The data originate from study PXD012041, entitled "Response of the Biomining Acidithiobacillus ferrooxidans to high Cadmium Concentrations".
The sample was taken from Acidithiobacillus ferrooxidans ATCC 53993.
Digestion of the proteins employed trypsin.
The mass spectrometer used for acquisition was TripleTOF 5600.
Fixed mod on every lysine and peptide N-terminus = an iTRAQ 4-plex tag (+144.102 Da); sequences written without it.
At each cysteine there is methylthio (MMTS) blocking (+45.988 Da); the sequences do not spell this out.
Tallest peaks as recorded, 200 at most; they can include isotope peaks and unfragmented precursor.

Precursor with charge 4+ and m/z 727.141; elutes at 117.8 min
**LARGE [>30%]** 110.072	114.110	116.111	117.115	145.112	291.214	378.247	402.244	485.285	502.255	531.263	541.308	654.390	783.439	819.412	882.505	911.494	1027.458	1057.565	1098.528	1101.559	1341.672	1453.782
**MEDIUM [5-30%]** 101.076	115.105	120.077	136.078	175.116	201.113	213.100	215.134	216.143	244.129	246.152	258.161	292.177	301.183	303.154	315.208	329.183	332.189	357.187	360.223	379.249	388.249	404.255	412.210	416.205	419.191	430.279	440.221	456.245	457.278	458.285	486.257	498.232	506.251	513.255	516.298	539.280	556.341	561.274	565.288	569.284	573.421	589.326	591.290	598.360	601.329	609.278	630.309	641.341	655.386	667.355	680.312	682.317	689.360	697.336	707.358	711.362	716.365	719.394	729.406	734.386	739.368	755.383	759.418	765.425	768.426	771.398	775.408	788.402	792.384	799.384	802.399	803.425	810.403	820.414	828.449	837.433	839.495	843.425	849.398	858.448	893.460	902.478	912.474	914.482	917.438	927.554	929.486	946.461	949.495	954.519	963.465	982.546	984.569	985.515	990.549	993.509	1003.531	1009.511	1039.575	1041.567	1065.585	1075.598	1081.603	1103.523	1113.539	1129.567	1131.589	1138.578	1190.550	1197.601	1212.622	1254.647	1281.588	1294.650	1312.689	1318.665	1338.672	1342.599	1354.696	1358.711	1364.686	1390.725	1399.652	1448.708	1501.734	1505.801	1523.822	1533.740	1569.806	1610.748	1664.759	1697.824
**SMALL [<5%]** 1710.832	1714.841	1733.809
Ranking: {"AVPVREDM(+15.99)APDLNEQVVVELYSK": 0.90}
Mods: oxidation on M8 | Molecular formula: C122[13C]6H209N31[15N]2O41S | Calculated mass: 2904.5146 Da | From protein: Small ribosomal subunit protein uS4 (rpsD, B5EM98) | Residues: 186-208 | Order taken from the database: P3-D7, M8-A9, P10-D11, L12-E14, Q15-V17
Fragment assignments: 291.214 [y1]; 378.247 [y2]; 541.308 [y3]; 654.390 [y4]; 783.439 [y5]; 882.505 [y6]; 216.143 [b1]; 315.208 [b2]; 911.494 [b7]; 1129.567 [b9]; 565.288 [b9++]; 1341.672 [b11]; 1697.824 [b14]; 849.398 [b14++]; 765.425 [y5-H2O]; 456.245 [internal-EQVV]; 136.078 [imm. Y]; 114.110 [reporter]; 115.105 [reporter]; 116.111 [reporter]; 117.115 [reporter]; 379.249 [y2 isotope]